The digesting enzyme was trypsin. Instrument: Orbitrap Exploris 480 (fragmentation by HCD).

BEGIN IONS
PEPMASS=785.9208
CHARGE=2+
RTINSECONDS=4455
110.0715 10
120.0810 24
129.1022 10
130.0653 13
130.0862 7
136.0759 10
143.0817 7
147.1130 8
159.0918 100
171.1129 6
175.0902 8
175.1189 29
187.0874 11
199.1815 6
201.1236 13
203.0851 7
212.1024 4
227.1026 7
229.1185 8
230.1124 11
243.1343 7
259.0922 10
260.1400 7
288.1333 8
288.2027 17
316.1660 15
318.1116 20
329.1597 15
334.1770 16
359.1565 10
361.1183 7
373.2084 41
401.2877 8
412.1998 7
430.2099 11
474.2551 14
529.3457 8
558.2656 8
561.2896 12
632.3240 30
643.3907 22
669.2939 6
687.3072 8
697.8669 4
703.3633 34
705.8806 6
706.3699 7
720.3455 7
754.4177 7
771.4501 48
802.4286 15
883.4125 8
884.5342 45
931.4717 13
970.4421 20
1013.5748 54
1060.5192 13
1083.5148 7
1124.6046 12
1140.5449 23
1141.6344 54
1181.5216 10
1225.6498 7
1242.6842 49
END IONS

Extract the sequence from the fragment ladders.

The uncharged mass of the precursor at m/z 785.9208 (2+) is 1569.827 Da.

Beginning at water plus a proton (19.018), read the y ions from the C-terminus:
y1 175.1189: +156.1011 = R
y2 288.2027: +113.0838 = L/I
y3 401.2877: +113.0850 = L/I
y4 529.3457: +128.0580 = Q
y5 643.3907: +114.0450 = N
y6 771.4501: +128.0594 = Q
y7 884.5342: +113.0841 = L/I
y8 1013.5748: +129.0406 = E
y9 1141.6344: +128.0596 = Q
y10 1242.6842: +101.0498 = T
Taking the last y ion from MH+ leaves 328.15 = a gap (residues unknown)

b series, reading in from the N-terminus, initial value a proton (1.007):
b2 143.0817: +142.0744 = a mass that would fit A + A
b3 329.1597: +186.0780 = W
b4 430.2099: +101.0502 = T
b5 558.2656: +128.0557 = Q
b6 687.3072: +129.0416 = E

These singly charged ions give only part of the sequence: {142.0744}WTQELQNQLLR. Each L may be isoleucine.

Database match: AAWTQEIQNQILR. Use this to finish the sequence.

142.0744 Da is AA, whose residues add up to 142.074.
The whole peptide comes to 1569.826 Da, against 1569.827 measured.

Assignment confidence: 0.99
Peaks accounted for: b2 = 143.0817 | imm W = 159.0918 | y1 = 175.1189 | int TQ-18 = 212.1024 | int TQ = 230.1124 | int EI = 243.1343 | int WT-28 = 260.1400 | int WT = 288.1333 | y2 = 288.2027 | b3 = 329.1597 | int TQE = 359.1565 | y3 = 401.2877 | b4-18 = 412.1998 | b4 = 430.2099 | y4 = 529.3457 | b5 = 558.2656 | y5 = 643.3907 | b6-18 = 669.2939 | b6 = 687.3072 | y11-18(2+) = 705.8806 | y11-17(2+) = 706.3699 | y6-17 = 754.4177 | y6 = 771.4501 | y7 = 884.5342 | y8 = 1013.5748 | y9-17 = 1124.6046 | y9 = 1141.6344 | y10-17 = 1225.6498 | y10 = 1242.6842